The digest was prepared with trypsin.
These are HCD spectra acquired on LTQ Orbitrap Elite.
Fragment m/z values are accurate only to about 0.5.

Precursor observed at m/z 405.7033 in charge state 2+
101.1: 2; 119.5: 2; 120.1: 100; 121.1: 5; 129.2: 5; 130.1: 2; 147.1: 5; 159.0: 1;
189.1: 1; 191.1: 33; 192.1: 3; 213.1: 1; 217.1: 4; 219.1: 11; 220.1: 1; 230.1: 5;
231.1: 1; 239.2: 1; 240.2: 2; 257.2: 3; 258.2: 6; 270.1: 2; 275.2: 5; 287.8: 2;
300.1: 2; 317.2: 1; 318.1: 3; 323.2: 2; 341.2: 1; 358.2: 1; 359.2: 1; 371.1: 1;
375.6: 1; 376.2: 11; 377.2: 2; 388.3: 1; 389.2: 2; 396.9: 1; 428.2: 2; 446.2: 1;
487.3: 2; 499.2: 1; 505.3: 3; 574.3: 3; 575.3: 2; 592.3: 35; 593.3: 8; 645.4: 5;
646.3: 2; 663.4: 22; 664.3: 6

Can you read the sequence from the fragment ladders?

The precursor has m/z 405.7033 and charge 2+, which gives a neutral mass of 809.392 Da.

y ladder as read from the C-terminus, with water plus a proton (19.018) as the base:
y1 147.1: +128.1 = K/Q
y2 275.2: +128.1 = K/Q
y3 376.2: +101.0 = T
y4 505.3: +129.1 = E
y5 592.3: +87.0 = S
y6 663.4: +71.1 = A
Step from the last y ion to MH+: 147.0 = F

Series: b; read from: N-terminus; start: a proton (1.007):
b2 219.1: +218.1 = a gap consistent with A + F, or A + M(+15.99), or C + D, or M + S
b? 664.3: +445.2 = an unassigned stretch
The last b ion falls 128.1 short of MH+ minus water, which corresponds to K/Q

Matched to FASETQK, 809.392 Da calc. These steps cannot tell K from Q.

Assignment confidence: confident, 99%
Fragment matches: 129.2 y1-18; 147.1 y1; 191.1 a2; 219.1 b2; 257.2 y2-18; 258.2 y2-17; 275.2 y2; 376.2 y3; 377.2 y3 13C; 505.3 y4; 574.3 y5-18; 592.3 y5; 593.3 y5 13C; 645.4 y6-18; 663.4 y6; 664.3 b6